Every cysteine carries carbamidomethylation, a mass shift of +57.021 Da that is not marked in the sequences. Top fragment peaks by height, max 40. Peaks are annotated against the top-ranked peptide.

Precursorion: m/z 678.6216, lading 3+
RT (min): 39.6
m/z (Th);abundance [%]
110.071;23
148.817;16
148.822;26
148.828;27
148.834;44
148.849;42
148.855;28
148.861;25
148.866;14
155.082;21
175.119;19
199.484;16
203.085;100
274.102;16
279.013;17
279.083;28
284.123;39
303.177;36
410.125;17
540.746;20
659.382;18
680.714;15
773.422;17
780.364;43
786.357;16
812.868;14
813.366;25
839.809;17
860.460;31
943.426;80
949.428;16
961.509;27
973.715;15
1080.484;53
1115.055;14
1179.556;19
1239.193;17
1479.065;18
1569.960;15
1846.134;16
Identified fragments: 175.119 y1; 303.177 y3; 780.364 y8; 943.426 y9; 1080.484 y10; 540.746 y10++; 1179.556 y11; 812.868 y16++; 279.083 b2; 410.125 b3; 274.102 int SGE; 110.071 imm H; 813.366 y16++ 13C
Potential peptides:
  M(ox)MMTSGEAVHYSGAFDAGR - tentative
  MM(ox)MTSGEAVHYSGAFDAGR - speculative
Neutral mass: 2032.843 Da

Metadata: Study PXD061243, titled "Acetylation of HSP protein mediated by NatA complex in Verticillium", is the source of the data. This sample is of Verticillium dahliae origin. The study asks which proteins interact with the NatA N-terminal acetyltransferase complex in the fungal plant pathogen Verticillium dahliae and whether Hsp80 is acetylated by it. Tagged Nat1 (GFP) and Hsp80 (Flag) were immunoprecipitated from mycelia and the pulled-down proteins were identified by LC-MS/MS. Sample details: strain: Vd592; material: mycelium. Proteins were digested with trypsin. Instrument and fragmentation method: Q Exactive, HCD.